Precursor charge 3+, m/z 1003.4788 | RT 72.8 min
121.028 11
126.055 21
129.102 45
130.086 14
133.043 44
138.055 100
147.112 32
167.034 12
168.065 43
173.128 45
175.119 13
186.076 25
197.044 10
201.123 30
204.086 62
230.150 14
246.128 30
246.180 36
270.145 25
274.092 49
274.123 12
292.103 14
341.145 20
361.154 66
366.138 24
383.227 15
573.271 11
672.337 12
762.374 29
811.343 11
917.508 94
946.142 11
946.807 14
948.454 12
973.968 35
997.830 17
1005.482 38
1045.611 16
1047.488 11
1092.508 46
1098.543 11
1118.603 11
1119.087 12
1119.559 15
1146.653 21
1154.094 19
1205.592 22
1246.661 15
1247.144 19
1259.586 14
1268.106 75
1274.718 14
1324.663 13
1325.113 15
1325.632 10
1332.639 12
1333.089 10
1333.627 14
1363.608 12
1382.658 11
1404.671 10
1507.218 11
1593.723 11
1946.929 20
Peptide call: TVC[+57.0215]LPDQTFPAGKEC[+57.0215]VISGWGATETQR (prob. 90%)
Modifications: carbamidomethylation on C3 and carbamidomethylation on C15 | Formula: C129H202N36O43S2 | Explained intensity: 35%
What each peak is:
175.119: y1 +R
762.374: y7
948.454: y8 +W
1005.482: y9 +G
1092.508: y10 +S
1205.592: y11 +I
1593.723: y14 +EC[+57.0215]V
1946.929: y18
973.968: y18(2+)
1047.488: y19(2+) +F
1268.106: y23(2+)
1324.663: y24(2+) +L
1404.671: y25(2+) +C[+57.0215]
201.123: b2 +TV
361.154: b3 +C[+57.0215]
1259.586: y23-NH3(2+)
173.128: a2
341.145: int PDQ
133.043: immonium C(cam)

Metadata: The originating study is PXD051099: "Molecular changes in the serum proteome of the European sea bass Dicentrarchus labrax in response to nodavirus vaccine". The sample under study is from Dicentrarchus labrax. Sample details: material: blood serum. The digesting enzyme was trypsin. MS instrument: Orbitrap Exploris 480.